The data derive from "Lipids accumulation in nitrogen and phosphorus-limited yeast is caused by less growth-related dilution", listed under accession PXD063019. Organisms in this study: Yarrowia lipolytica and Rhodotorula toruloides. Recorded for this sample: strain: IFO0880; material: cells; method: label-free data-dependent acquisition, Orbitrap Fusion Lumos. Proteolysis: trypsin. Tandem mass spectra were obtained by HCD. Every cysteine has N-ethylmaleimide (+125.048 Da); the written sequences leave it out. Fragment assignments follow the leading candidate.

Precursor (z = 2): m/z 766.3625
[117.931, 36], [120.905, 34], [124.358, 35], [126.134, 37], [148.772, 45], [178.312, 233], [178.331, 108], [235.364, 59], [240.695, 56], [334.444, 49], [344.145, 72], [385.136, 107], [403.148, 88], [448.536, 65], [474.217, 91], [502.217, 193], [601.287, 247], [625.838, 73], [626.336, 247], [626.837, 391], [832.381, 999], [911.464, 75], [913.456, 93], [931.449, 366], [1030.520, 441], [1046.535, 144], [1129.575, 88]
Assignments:
832.381,y7
931.449,y8
1030.520,y9
403.148,b4
502.217,b5
601.287,b6
385.136,b4-H2O
344.145,internal-DEV
Ranking:
1. TGDEVVVPGEGMWR (probable)
Elemental formula: C66H102N18O22S
Monoisotopic mass: 1530.7137 Da
Error: -2.1 ppm
Explained intensity: 56%
Bond coverage: 4 of 13